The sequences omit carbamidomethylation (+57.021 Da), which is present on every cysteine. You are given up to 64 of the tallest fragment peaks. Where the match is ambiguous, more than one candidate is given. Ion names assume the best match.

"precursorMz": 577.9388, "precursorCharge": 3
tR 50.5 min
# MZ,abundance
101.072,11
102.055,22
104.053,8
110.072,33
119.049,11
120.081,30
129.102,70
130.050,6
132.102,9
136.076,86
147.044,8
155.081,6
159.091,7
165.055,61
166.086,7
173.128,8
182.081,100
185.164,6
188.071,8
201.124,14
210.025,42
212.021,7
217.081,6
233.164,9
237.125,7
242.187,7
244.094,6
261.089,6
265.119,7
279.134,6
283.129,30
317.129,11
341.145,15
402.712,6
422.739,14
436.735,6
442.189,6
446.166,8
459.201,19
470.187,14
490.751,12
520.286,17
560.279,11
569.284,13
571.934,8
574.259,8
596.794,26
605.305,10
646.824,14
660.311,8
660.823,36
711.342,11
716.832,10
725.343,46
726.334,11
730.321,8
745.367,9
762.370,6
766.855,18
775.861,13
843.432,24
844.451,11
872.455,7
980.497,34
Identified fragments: 101.072 [imm Q]; 102.055 [imm E]; 104.053 [imm M]; 110.072 [imm H]; 136.076 [imm Y]; 182.081 [y1]; 244.094 [internal DQ]; 265.119 [y2-H2O]; 283.129 [y2]; 317.129 [internal GMQ]; 341.145 [internal PDQ]; 446.166 [internal GMQE]; 470.187 [internal PDQE]; 490.751 [b9++]; 571.934 [p-H2O+++]; 574.259 [b5]; 596.794 [b11++]; 660.823 [b12++]; 716.832 [b13-NH3++]; 725.343 [b13++]; 766.855 [b14-H2O++]; 775.861 [b14++]; 843.432 [b8]; 980.497 [b9]
Top hit: KGMQELGVHPDQETY
Match confidence: confident, 99%
Runners-up: nothing close
Mods: none; Formula: C74H114N20O26S; Theoretical neutral mass: 1730.7934 Da; Precursor mass error: +0.7 ppm; Bond coverage: 7 of 14; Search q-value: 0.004; From protein: Leucine-rich PPR motif-containing protein, mitochondrial (LRPPRC, P42704); Species: Homo sapiens; Neutral mass: 1730.795 Da; Residues the ladder does not order: K1-E5, L6-V8, P10-D11

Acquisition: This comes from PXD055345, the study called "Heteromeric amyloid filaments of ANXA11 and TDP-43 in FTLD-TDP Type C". Species of origin: Homo sapiens. Conditions of this sample: material: prefrontal cortex, sarkosyl-insoluble filament extract; clinical group: FTLD-TDP type C; extract: sarkosyl-insoluble, chymotrypsin digest; fraction: 1. enzyme=chymotrypsin. Data were collected with HCD fragmentation on Q Exactive Plus.